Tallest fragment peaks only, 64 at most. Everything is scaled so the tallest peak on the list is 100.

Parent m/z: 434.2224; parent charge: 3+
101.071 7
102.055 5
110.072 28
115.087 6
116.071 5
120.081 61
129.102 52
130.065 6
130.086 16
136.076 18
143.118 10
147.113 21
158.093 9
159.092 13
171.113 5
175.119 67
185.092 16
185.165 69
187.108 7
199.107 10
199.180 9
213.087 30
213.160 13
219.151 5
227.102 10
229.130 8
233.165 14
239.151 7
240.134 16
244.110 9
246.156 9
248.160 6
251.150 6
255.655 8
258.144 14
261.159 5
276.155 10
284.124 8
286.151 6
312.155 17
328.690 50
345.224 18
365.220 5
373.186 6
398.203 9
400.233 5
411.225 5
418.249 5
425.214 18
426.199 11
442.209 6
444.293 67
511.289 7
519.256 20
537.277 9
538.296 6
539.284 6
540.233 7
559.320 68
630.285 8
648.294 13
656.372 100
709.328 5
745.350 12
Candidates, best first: {"QKGELPEGWEK": "almost certain"}
Elemental formula: C58H89N15O19
Precursor mass error: -0.4 ppm
Intensity explained: 29%
Bond coverage: 5 of 10
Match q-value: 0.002
Measured neutral mass: 1299.645 Da
Residues whose order the peaks leave open: Q1-L5, G8-W9
Labelled peaks:
101.071 7 a1
102.055 5 imm. E
110.072 28 n/a
115.087 6 n/a
116.071 5 n/a
120.081 61 b2-H2O(2+)
129.102 52 y1-H2O
130.065 6 n/a
130.086 16 y1-NH3
136.076 18 n/a
143.118 10 n/a
147.113 21 y1
158.093 9 n/a
159.092 13 imm. W
171.113 5 n/a
175.119 67 n/a
185.092 16 n/a
185.165 69 n/a
187.108 7 n/a
199.107 10 n/a
199.180 9 n/a
213.087 30 n/a
213.160 13 n/a
219.151 5 n/a
227.102 10 n/a
229.130 8 n/a
233.165 14 n/a
239.151 7 b2-H2O
240.134 16 b2-NH3
244.110 9 n/a
246.156 9 n/a
248.160 6 n/a
251.150 6 n/a
255.655 8 n/a
258.144 14 y2-H2O
261.159 5 n/a
276.155 10 y2
284.124 8 internal PEG
286.151 6 n/a
312.155 17 n/a
328.690 50 n/a
345.224 18 n/a
365.220 5 n/a
373.186 6 n/a
398.203 9 n/a
400.233 5 n/a
411.225 5 n/a
418.249 5 n/a
425.214 18 b4-H2O
426.199 11 b4-NH3
442.209 6 n/a
444.293 67 n/a
511.289 7 n/a
519.256 20 y4
537.277 9 n/a
538.296 6 b5-H2O
539.284 6 b5-NH3
540.233 7 n/a
559.320 68 n/a
630.285 8 y5-H2O
648.294 13 y5
656.372 100 n/a
709.328 5 n/a
745.350 12 y6

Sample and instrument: The material is from Neurospora crassa. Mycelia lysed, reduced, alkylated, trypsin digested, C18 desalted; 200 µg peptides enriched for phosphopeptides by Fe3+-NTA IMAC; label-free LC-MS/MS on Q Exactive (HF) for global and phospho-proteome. Sample details: strain: FGSC 2489; genotype: wild type; medium: Vogel's salts, pre-grown on 2% sucrose; treatment: glucomannodextrins; dose: 2 mM; time: 2 minute. Protein digestion was performed with trypsin.